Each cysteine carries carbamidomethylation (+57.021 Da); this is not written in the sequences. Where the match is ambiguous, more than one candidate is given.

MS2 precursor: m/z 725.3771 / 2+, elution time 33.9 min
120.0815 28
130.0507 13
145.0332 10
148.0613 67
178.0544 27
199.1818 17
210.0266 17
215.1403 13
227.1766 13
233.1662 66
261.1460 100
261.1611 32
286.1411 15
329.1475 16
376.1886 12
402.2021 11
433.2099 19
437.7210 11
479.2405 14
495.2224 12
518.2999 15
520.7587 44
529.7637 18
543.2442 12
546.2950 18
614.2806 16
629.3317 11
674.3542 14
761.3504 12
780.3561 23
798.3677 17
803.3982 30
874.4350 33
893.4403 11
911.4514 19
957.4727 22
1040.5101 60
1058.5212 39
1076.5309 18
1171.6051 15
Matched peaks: 148.0613 is y1 +E; 261.1460 is y2 +I; 261.1611 is b2 +FI; 376.1886 is b3 +D; 433.2099 is b4 +G; 546.2950 is b5 +I; 674.3542 is b6 +Q; 803.3982 is b7 +E; 874.4350 is b8 +A; 1076.5309 is b10 +TT; 130.0507 is y1-18; 957.4727 is b9-18; 1058.5212 is b10-18; 1171.6051 is b11-18; 233.1662 is a2; 518.2999 is a5; 199.1818 is LI-28 internal; 215.1403 is TL internal; 227.1766 is LI internal; 286.1411 is IDG internal; 329.1475 is QEA internal; 120.0815 is F immonium
Candidates: {"FIDGIQEATTLIE": 0.99}
PTMs: none; Calculated mass: 1448.7399 Da; Error: -0.2 ppm; Bond coverage: 10 of 12; Precursor neutral mass: 1448.740 Da; Cleavage: one end was not made by the enzyme; Order taken from the database: F1-I2

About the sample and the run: Sampled organism(s): Candidatus Kuenenia stuttgartensis. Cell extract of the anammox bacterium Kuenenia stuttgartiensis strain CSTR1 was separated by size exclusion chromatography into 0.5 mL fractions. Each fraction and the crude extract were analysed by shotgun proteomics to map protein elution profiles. The sample: run type: fraction series; strain: CSTR1; material: cell extract; extract: size exclusion fraction F3 (0.5 mL); fraction: F3. The protease used was trypsin. How were the spectra acquired? On Orbitrap Fusion, using HCD.